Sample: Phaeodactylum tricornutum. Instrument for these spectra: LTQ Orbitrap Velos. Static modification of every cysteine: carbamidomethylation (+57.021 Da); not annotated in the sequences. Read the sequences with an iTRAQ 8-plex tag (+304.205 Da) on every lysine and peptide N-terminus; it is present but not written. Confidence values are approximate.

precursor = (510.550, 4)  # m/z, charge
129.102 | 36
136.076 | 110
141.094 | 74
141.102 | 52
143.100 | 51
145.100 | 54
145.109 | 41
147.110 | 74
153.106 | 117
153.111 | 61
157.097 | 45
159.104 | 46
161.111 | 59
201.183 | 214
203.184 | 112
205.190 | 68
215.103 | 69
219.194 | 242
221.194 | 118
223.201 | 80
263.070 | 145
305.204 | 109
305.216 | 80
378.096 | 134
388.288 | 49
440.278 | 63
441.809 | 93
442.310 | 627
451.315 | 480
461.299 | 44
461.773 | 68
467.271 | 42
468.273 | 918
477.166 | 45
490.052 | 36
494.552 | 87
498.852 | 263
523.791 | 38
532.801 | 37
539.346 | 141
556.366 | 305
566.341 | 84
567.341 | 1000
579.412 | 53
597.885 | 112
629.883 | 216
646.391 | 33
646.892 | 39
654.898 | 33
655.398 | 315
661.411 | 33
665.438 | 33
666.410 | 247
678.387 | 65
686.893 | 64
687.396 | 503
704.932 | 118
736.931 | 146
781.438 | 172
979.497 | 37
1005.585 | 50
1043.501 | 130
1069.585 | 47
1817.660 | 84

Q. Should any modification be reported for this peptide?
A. Yes, this peptide carries oxidation on M5.

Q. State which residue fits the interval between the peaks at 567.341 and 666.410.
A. Observed 99.069, residue mass 99.068, matched to valine (V).

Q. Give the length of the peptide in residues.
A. The peptide is 9 residues long.

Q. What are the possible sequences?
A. YVVDM[+15.9949]DLKK - 99%

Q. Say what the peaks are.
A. 451.315 is y(1); 442.310 is y(2)++; 498.852 is y(3)++; 556.366 is y(4)++; 629.883 is y(5)++; 687.396 is y(6)++; 736.931 is y(7)++; 468.273 is b(1); 567.341 is b(2); 666.410 is b(3); 781.438 is b(4); 1043.501 is b(6); 597.885 is y(5)-CH4SO++; 655.398 is y(6)-CH4SO++; 678.387 is y(6)-H2O++; 704.932 is y(7)-CH4SO++; 979.497 is b(6)-CH4SO; 440.278 is a(1); 539.346 is a(2); 494.552 is prec-CH4SO++++; 215.103 is internal-VD; 263.070 is internal-DM[+15.9949]; 378.096 is internal-DM[+15.9949]D; 477.166 is internal-VDM[+15.9949]D; 661.411 is internal-DLK; 136.076 is Imm-Y; 305.216 is tag ion

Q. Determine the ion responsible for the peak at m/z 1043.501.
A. Assignment for m/z 1043.501: b(6), i.e. the first 6 residues (YVVDMD), charge 1+.